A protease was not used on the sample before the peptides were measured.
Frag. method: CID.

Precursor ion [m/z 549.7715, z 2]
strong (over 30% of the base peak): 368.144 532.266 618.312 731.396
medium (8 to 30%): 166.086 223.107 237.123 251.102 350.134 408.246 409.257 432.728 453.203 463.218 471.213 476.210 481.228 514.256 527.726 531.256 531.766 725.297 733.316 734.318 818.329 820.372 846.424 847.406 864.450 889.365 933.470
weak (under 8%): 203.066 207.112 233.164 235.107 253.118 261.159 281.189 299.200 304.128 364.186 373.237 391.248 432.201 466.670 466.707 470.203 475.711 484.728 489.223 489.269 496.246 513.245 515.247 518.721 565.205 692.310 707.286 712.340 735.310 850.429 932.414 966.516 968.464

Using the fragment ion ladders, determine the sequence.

Neutral mass 1097.528 Da (precursor m/z 549.7715, 2+).

The y series is read from the C-terminus and starts from water plus a proton (19.018):
y1 166.086: +147.068 = F
y2 253.118: +87.032 = S
y3 368.144: +115.026 = D
y4 481.228: +113.084 = L/I
y6 725.297: +244.069 = perhaps D + E, or M(+15.99) + P (order unknown)
How far from the last y ion to MH+? 373.24 = a gap that this step does not resolve

Stepping through the b ions from the N-terminus, beginning from a proton (1.007):
b2 261.159: +260.152 = perhaps F + L/I (order unknown)
b4 489.269: +228.110 = perhaps D + L/I, or E + V, or M + P (order unknown)
b5 618.312: +129.043 = E
b6 731.396: +113.084 = L/I
b7 846.424: +115.028 = D
The gap from the last b ion to the whole peptide (MH+, less water) is 234.10, which corresponds to perhaps A + Y, or F + S, or H + P (order unknown)

From b 261.159, y 725.297 and the neutral mass: 113.09 = L/I
From b 489.269, y 725.297 and the neutral mass: 115.02 = D

From these steps alone: <260.152>LDELDSF. Mass does not tell L from I, so L stands for either.

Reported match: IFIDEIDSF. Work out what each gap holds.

260.152: IF, 260.152 by calculation
The peptide's calculated mass is 1097.528 Da.

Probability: 99%
Peak labels: 166.086 = y1, 203.066 = int(DS), 233.164 = a2, 235.107 = y2-H2O, 253.118 = y2, 261.159 = b2, 350.134 = y3-H2O, 368.144 = y3, 463.218 = y4-H2O, 481.228 = y4, 489.269 = b4, 618.312 = b5, 707.286 = y6-H2O, 725.297 = y6, 731.396 = b6, 820.372 = y7-H2O, 846.424 = b7